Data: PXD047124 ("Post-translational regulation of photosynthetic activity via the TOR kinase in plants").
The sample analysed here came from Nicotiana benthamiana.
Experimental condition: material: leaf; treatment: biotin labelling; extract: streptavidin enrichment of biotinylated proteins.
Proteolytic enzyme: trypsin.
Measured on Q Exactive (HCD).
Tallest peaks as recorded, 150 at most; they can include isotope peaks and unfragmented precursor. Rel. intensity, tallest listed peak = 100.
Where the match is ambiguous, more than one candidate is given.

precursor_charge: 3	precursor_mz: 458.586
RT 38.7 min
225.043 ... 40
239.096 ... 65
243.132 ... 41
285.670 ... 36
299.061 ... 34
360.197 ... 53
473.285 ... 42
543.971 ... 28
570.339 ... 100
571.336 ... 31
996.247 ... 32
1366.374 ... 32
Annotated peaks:
ion	m/z
y3	360.197
y4	473.285
y5	570.339
y5++	285.670
int(LE)	243.132
Possible identities:
* ETLEIFAPLANR [90%]
PTMs: none | Elemental formula: C62H100N16O19 | Share of listed intensity explained: 51% | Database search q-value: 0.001 | Order not shown by the fragments: E1-A7, A10-R12